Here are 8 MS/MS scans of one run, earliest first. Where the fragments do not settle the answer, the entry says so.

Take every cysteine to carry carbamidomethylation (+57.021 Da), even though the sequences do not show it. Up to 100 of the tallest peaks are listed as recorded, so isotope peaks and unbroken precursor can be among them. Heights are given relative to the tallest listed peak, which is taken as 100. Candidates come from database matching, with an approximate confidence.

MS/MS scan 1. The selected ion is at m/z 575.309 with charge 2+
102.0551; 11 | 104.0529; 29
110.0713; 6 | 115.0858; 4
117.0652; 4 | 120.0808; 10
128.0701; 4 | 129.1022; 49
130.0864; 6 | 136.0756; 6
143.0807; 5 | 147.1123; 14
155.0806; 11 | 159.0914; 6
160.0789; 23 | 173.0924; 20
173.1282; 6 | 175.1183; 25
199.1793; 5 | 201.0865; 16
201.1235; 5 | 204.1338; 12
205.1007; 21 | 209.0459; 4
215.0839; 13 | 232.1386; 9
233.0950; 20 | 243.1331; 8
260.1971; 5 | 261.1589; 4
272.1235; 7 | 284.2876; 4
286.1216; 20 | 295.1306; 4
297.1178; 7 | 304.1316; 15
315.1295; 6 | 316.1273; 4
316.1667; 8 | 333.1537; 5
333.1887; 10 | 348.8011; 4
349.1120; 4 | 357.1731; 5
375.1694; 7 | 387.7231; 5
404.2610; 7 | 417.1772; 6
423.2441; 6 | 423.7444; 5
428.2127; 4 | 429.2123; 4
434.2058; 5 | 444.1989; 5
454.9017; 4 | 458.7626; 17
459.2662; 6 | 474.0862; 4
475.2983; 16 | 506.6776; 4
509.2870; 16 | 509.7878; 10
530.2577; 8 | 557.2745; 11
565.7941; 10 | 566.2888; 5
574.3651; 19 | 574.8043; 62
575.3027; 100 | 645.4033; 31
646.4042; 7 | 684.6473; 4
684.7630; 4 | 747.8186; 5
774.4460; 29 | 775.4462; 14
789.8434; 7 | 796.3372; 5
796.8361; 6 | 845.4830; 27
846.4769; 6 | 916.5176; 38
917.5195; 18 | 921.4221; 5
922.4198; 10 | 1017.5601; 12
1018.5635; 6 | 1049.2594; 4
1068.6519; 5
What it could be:
1. MTAAEAVATKR selected as M+1	confident
Identified fragments:
y1 175.1183
y3 404.2610
y4 475.2983
y6 645.4033
y7 774.4460
y7++ 387.7231
y8 845.4830
y8++ 423.2441
y9 916.5176
y9++ 458.7626
y10 1017.5601
y10++ 509.2870
b2 233.0950
b3 304.1316
b4 375.1694
b2-H2O 215.0839
b3-H2O 286.1216
a2 205.1007
precursor-NH3++ 566.2888
precursor++ 574.8043
internal AA-CO 115.0858
internal AA 143.0807
internal TA-H2O 155.0806
internal TA 173.0924
internal AE 201.0865
internal AAE 272.1235
immonium E 102.0551
immonium M 104.0529
y8++ iso1 423.7444
y9++ iso1 459.2662
y10++ iso1 509.7878
precursor++ iso1 575.3027
y6 iso1 646.4042
y7 iso1 775.4462
y9 iso1 917.5195
y10 iso1 1018.5635

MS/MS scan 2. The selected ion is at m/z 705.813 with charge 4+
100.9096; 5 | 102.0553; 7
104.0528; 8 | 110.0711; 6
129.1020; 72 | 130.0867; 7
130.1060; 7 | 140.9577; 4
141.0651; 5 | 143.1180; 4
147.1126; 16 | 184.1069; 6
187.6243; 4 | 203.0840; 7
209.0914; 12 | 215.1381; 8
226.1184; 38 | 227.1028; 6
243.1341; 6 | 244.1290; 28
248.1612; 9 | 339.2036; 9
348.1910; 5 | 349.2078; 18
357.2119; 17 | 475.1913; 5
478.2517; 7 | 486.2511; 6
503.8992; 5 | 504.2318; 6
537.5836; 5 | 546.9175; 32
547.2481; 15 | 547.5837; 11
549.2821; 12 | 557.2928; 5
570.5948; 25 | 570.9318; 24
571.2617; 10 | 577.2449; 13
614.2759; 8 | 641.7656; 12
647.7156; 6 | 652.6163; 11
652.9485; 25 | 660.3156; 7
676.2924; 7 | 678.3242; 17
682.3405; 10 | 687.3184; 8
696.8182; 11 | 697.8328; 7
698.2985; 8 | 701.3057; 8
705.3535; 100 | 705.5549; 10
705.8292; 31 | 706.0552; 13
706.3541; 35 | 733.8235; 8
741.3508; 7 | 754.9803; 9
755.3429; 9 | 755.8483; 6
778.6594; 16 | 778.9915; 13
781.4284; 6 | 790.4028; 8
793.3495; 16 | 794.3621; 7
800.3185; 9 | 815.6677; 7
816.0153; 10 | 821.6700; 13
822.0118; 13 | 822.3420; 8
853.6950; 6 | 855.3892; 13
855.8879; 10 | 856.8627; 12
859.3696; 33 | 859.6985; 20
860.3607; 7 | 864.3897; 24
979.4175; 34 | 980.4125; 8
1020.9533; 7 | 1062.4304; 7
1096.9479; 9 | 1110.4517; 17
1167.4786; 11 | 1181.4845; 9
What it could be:
1. DKLEAASDEQREHEAMDADEAETTK selected as M+1	confident
Identified fragments:
y1 147.1126
y2 248.1612
y3 349.2078
y4 478.2517
y5 549.2821
y6 678.3242
y7 793.3495
y8 864.3897
y9 979.4175
y10 1110.4517
y11 1181.4845
y20+++ 754.9803
y21++ 1167.4786
y21+++ 778.6594
y22+++ 821.6700
y23+++ 859.3696
b2 244.1290
b3 357.2119
b4 486.2511
b5 557.2928
b13++ 755.3429
b13+++ 503.8992
b14+++ 546.9175
b15++ 855.3892
b15+++ 570.5948
b16+++ 614.2759
b17+++ 652.6163
b18+++ 676.2924
y1-H2O 129.1020
y1-NH3 130.0867
y6-H2O 660.3156
b2-H2O 226.1184
b2-NH3 227.1028
b3-H2O 339.2036
b19-H2O++ 1062.4304
precursor-NH3++++ 701.3057
precursor++++ 705.5549
internal AM 203.0840
internal LE-CO 215.1381
internal LE 243.1341
immonium E 102.0553
immonium M 104.0528
immonium H 110.0711
y1-H2O iso1 130.1060
b13+++ iso1 504.2318
b14+++ iso1 547.2481
b14+++ iso2 547.5837
b15+++ iso1 570.9318
b15+++ iso2 571.2617
b17+++ iso1 652.9485
b13++ iso1 755.8483
y21+++ iso1 778.9915
y22+++ iso1 822.0118
y22+++ iso2 822.3420
b15++ iso1 855.8879
y23+++ iso1 859.6985
y9 iso1 980.4125

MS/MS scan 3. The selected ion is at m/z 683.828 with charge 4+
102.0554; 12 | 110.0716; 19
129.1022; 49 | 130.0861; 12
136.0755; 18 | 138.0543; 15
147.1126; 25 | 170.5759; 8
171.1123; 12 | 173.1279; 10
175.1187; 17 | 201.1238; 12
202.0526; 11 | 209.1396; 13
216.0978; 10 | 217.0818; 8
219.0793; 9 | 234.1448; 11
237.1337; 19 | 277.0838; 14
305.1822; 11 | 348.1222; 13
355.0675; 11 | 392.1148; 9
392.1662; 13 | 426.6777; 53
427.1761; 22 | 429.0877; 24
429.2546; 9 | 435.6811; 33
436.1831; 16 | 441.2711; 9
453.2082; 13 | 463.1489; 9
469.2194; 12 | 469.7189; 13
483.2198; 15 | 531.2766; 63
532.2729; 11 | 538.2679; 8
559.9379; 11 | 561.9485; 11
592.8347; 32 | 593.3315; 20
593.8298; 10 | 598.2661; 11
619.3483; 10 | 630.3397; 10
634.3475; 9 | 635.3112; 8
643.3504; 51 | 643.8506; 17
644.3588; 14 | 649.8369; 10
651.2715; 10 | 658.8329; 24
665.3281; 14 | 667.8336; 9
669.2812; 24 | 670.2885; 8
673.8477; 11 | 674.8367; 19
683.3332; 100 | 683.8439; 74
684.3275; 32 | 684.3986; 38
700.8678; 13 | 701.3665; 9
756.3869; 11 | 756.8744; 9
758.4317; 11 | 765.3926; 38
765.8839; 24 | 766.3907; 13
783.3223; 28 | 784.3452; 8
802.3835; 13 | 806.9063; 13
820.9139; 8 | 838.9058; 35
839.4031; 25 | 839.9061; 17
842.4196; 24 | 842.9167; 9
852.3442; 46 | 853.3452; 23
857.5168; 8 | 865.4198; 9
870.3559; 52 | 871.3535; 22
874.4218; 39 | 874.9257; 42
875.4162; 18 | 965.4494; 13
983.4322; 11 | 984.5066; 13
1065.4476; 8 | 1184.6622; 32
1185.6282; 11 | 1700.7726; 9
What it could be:
1. HVSESENSLAM(+15.99)EDTPTEVKVPEASK selected as M+2	confident
Identified fragments:
y1 147.1126
y2 234.1448
y3 305.1822
y5 531.2766
y6 630.3397
y7 758.4317
y8 857.5168
y8++ 429.2546
y11 1184.6622
y11++ 592.8347
y12++ 643.3504
y13++ 700.8678
y14++ 765.3926
y15++ 838.9058
y16++ 874.4218
b2 237.1337
b4 453.2082
b6 669.2812
b7 783.3223
b7++ 392.1662
b8 870.3559
b8++ 435.6811
b9 983.4322
y1-H2O 129.1022
y1-NH3 130.0861
y12-H2O++ 634.3475
y14-H2O++ 756.3869
y14-NH3++ 756.8744
y15-CH4SO++ 806.9063
y16-CH4SO++ 842.4196
y16-H2O++ 865.4198
b6-H2O 651.2715
b8-H2O 852.3442
b8-H2O++ 426.6777
b9-H2O++ 483.2198
a2 209.1396
internal SL-CO 173.1279
internal SL 201.1238
internal SE 217.0818
internal AM(+15.99) 219.0793
internal M(+15.99)E 277.0838
internal AM(+15.99)E 348.1222
internal AM(+15.99)ED 463.1489
immonium E 102.0554
immonium H 110.0716
b8-H2O++ iso1 427.1761
b8++ iso1 436.1831
y11++ iso1 593.3315
y11++ iso2 593.8298
y12++ iso1 643.8506
b6 iso1 670.2885
y13++ iso1 701.3665
y15++ iso1 839.4031
y15++ iso2 839.9061
y16-CH4SO++ iso1 842.9167
b8-H2O iso1 853.3452
b8 iso1 871.3535
y16++ iso1 874.9257

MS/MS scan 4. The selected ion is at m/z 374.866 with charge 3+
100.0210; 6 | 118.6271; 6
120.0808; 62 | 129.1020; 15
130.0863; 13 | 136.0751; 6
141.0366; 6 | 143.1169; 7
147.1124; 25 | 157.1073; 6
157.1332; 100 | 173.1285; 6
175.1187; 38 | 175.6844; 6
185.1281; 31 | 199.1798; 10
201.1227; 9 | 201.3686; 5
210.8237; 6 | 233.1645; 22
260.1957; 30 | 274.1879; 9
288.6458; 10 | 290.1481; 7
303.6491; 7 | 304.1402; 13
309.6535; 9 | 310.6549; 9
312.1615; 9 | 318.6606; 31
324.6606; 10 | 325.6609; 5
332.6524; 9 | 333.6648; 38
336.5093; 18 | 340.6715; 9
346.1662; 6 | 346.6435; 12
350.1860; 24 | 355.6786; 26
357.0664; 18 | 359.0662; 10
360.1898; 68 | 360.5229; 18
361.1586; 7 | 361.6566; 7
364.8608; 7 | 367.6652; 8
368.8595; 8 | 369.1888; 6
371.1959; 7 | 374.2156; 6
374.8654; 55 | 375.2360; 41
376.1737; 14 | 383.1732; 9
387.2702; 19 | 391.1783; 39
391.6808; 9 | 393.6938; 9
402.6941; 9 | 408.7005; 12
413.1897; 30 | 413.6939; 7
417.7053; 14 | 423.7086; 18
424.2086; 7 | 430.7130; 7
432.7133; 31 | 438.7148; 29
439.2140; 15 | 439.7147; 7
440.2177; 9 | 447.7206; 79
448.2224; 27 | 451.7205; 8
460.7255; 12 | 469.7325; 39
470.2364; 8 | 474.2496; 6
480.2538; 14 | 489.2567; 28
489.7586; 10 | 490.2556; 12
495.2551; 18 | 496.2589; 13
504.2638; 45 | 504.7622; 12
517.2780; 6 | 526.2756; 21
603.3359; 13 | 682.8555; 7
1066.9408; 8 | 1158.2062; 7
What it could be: no reliable match

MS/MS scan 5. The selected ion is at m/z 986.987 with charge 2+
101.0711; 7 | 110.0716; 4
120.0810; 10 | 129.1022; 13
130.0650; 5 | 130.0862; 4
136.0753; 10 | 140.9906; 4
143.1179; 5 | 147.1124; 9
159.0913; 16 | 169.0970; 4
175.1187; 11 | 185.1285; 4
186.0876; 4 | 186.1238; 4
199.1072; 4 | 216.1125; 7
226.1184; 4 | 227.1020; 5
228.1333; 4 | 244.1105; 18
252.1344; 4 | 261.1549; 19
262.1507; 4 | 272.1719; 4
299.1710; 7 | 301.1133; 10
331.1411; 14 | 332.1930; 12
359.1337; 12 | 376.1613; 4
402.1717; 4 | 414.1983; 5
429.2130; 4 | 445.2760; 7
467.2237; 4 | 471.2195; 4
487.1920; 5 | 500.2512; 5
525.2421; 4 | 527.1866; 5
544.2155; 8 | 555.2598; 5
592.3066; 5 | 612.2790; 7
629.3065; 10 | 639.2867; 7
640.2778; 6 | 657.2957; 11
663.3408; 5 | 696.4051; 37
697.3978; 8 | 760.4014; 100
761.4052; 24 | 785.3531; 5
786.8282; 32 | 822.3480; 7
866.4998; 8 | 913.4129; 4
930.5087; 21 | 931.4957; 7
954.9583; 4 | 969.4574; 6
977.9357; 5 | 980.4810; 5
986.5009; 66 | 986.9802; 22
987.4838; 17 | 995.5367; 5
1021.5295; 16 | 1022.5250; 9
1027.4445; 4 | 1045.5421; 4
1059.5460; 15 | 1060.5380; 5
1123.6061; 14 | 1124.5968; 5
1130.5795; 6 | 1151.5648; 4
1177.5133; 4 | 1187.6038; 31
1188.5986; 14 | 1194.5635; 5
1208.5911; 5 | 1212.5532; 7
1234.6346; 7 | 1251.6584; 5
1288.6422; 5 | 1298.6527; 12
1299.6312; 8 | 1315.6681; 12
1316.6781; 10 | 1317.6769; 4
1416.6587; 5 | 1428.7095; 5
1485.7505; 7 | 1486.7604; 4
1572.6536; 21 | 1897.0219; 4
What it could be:
1. GWDQGIQGAEGIPAM(+15.99)LAGGK selected as M+1	confident
Identified fragments:
y1 147.1124
y3 261.1549
y4 332.1930
y5 445.2760
y6 592.3066
y7 663.3408
y8 760.4014
y10 930.5087
y11 1059.5460
y12 1130.5795
y13 1187.6038
y14 1315.6681
y16 1485.7505
b2 244.1105
b3 359.1337
b4 487.1920
b5 544.2155
b6 657.2957
b7 785.3531
b9 913.4129
b12 1212.5532
y1-H2O 129.1022
y1-NH3 130.0862
y2-H2O 186.1238
y8-CH4SO 696.4051
y13-CH4SO 1123.6061
y14-CH4SO 1251.6584
y14-NH3 1298.6527
b5-NH3 527.1866
b6-H2O 639.2867
b6-NH3 640.2778
b12-H2O 1194.5635
a2 216.1125
a3 331.1411
a6 629.3065
internal PA 169.0970
internal LA 185.1285
internal QG 186.0876
internal QGI 299.1710
internal DQG 301.1133
internal DQGI 414.1983
internal IPAM(+15.99) 429.2130
internal PAM(+15.99)LA 500.2512
immonium Q 101.0711
immonium W 159.0913
y8 iso1 761.4052
y13 iso1 1188.5986
y14 iso1 1316.6781
y14 iso2 1317.6769
y16 iso1 1486.7604

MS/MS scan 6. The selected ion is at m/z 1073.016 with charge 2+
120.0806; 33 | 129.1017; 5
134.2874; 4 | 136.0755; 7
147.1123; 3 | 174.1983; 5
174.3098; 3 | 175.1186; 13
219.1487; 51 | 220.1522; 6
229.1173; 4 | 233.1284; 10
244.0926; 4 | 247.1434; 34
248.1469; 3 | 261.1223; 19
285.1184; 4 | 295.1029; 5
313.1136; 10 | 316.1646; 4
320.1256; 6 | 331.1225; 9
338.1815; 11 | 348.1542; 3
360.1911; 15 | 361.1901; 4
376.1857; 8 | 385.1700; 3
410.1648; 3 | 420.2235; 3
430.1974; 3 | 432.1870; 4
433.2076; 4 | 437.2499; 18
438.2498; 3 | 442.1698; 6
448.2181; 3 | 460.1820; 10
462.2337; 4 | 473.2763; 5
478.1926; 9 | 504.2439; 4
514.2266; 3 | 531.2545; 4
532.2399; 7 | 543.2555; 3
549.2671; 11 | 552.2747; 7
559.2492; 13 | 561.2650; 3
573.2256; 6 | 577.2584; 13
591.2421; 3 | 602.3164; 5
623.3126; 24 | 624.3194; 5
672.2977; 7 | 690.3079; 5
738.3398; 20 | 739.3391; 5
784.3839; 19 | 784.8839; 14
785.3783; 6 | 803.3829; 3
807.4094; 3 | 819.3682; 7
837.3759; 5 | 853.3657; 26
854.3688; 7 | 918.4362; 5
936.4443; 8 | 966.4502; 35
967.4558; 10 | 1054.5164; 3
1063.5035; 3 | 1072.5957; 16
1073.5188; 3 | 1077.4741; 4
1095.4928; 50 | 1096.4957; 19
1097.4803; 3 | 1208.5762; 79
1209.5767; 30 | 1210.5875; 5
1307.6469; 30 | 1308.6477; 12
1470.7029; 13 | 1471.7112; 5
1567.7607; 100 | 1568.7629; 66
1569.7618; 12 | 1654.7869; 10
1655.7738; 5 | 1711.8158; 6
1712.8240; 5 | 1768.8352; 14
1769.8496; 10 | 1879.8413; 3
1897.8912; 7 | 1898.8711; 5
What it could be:
1. FVEGGSPYVLELDDADVYR selected as M+1	confident
Identified fragments:
y1 175.1186
y2 338.1815
y3 437.2499
y4 552.2747
y5 623.3126
y6 738.3398
y7 853.3657
y8 966.4502
y9 1095.4928
y10 1208.5762
y11 1307.6469
y12 1470.7029
y13 1567.7607
y13++ 784.3839
y14 1654.7869
y15 1711.8158
y16 1768.8352
y17 1897.8912
b2 247.1434
b3 376.1857
b4 433.2076
b6 577.2584
b8 837.3759
b9 936.4443
y3-NH3 420.2235
y9-H2O 1077.4741
b6-H2O 559.2492
b8-H2O 819.3682
b9-H2O 918.4362
a2 219.1487
a6 549.2671
precursor-H2O++ 1063.5035
internal VE 229.1173
internal PY-CO 233.1284
internal EGG 244.0926
internal PY 261.1223
internal EGGS 331.1225
internal SPY 348.1542
internal PYV 360.1911
internal PYVL 473.2763
internal PYVLE 602.3164
immonium F 120.0806
immonium Y 136.0755
a2 iso1 220.1522
b2 iso1 248.1469
y3 iso1 438.2498
y5 iso1 624.3194
y6 iso1 739.3391
y13++ iso1 784.8839
y7 iso1 854.3688
y8 iso1 967.4558
y9 iso1 1096.4957
y10 iso1 1209.5767
y10 iso2 1210.5875
y11 iso1 1308.6477
y12 iso1 1471.7112
y13 iso1 1568.7629
y13 iso2 1569.7618
y15 iso1 1712.8240
y16 iso1 1769.8496

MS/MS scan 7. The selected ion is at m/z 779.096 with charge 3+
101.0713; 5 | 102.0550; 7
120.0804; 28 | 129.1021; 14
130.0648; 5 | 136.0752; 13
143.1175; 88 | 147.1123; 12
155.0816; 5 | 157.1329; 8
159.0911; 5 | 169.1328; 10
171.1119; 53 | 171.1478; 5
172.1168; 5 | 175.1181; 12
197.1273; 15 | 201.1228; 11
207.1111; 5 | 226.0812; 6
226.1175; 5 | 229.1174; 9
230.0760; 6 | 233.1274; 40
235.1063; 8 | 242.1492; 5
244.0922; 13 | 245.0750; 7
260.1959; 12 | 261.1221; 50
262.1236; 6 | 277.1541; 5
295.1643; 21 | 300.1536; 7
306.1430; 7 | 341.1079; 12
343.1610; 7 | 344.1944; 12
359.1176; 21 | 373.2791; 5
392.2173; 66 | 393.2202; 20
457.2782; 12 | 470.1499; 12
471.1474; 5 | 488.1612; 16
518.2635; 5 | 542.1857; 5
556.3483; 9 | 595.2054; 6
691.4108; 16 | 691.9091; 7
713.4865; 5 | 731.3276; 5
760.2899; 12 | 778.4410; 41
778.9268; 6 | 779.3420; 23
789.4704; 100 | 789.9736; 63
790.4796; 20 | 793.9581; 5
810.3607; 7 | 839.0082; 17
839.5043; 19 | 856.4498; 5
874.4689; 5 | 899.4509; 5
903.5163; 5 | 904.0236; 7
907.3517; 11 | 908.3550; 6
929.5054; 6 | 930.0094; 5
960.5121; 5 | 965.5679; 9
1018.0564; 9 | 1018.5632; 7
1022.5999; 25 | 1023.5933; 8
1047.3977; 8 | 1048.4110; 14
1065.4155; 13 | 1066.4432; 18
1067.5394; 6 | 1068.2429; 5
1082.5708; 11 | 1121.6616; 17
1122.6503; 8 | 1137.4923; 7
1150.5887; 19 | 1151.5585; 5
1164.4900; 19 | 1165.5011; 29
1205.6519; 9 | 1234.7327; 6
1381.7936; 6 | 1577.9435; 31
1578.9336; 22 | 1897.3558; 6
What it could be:
1. AVEDNEVPVFLVGHDLGGIIIK selected as M+1	confident
Identified fragments:
y1 147.1123
y2 260.1959
y3 373.2791
y7 713.4865
y9 965.5679
y10 1022.5999
y11 1121.6616
y12 1234.7327
y13 1381.7936
y13++ 691.4108
y15 1577.9435
y15++ 789.4704
y16++ 839.0082
y17++ 903.5163
y19++ 1018.0564
y20++ 1082.5708
b2 171.1119
b3 300.1536
y1-H2O 129.1021
a2 143.1175
internal EDN-H2O 341.1079
internal NEV 343.1610
internal PVF 344.1944
internal EDN 359.1176
internal PVFL 457.2782
internal EDNE 488.1612
internal PVFLV 556.3483
immonium E 102.0550
immonium F 120.0804
b2 iso1 172.1168
y13++ iso1 691.9091
y15++ iso1 789.9736
y15++ iso2 790.4796
y16++ iso1 839.5043
y17++ iso1 904.0236
y19++ iso1 1018.5632
y15 iso1 1578.9336

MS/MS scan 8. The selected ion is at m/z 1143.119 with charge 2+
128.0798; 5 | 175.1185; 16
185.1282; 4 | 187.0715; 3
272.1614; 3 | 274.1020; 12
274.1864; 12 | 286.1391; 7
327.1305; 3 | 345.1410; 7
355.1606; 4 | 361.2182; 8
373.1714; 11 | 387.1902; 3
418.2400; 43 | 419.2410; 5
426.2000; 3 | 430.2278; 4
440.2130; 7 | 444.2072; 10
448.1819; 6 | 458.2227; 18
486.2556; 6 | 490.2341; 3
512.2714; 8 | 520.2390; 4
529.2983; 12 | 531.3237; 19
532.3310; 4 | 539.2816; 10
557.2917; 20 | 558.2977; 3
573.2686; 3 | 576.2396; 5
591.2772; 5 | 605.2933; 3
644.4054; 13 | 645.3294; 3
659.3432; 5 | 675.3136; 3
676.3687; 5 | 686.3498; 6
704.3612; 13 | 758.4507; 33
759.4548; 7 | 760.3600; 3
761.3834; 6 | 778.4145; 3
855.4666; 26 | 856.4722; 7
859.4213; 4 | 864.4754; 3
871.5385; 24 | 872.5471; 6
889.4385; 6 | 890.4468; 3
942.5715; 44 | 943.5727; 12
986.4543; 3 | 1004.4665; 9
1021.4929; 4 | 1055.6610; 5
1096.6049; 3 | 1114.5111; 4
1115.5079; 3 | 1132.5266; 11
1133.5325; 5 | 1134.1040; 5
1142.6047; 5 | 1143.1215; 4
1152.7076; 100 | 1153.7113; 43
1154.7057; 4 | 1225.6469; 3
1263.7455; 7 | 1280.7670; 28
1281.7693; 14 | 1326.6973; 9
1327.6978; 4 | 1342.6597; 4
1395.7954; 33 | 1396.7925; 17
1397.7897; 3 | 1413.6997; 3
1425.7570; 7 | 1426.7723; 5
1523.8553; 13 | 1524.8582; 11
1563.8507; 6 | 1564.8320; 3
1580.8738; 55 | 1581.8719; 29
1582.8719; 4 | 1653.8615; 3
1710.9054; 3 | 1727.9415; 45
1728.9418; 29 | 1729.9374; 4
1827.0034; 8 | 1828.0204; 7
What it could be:
1. LASGEVFGQDQPIALNLLGSVR selected as M+1	confident
Identified fragments:
y1 175.1185
y2 274.1864
y3 361.2182
y4 418.2400
y5 531.3237
y6 644.4054
y7 758.4507
y8 871.5385
y9 942.5715
y10 1055.6610
y11 1152.7076
y12 1280.7670
y13 1395.7954
y14 1523.8553
y15 1580.8738
y16 1727.9415
y16++ 864.4754
y17 1827.0034
b2 185.1282
b3 272.1614
b5 458.2227
b6 557.2917
b7 704.3612
b8 761.3834
b9 889.4385
b10 1004.4665
b11 1132.5266
b13 1342.6597
b14 1413.6997
y12-NH3 1263.7455
y15-NH3 1563.8507
y16-NH3 1710.9054
y16-H2O++ 855.4666
b5-H2O 440.2130
b6-H2O 539.2816
b7-H2O 686.3498
b10-H2O 986.4543
b11-H2O 1114.5111
a5 430.2278
a6 529.2983
a7 676.3687
precursor-NH3++ 1134.1040
internal GE 187.0715
internal SGE 274.1020
internal GEV 286.1391
internal ASGE 345.1410
internal SGEV 373.1714
internal FGQD 448.1819
y4 iso1 419.2410
y5 iso1 532.3310
b6 iso1 558.2977
y7 iso1 759.4548
y8 iso1 872.5471
b9 iso1 890.4468
y9 iso1 943.5727
b11-H2O iso1 1115.5079
b11 iso1 1133.5325
y11 iso1 1153.7113
y11 iso2 1154.7057
y12 iso1 1281.7693
y13 iso1 1396.7925
y13 iso2 1397.7897
y14 iso1 1524.8582
y15 iso1 1581.8719
y15 iso2 1582.8719
y16 iso1 1728.9418
y16 iso2 1729.9374
y17 iso1 1828.0204

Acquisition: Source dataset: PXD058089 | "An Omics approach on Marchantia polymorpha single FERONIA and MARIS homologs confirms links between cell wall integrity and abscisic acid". Organism(s): Marchantia polymorpha. Experimental condition: run type: fraction series; material: thallus with rhizoids; pooled conditions: Tak-1, Tak-2, Mpfer-1, Mpmri-1; extract: strong cation exchange fractionation; fraction: SCX fraction 7. Cleaved with trypsin. Mass spectrometer: Q Exactive Plus. Fragmentation method: HCD.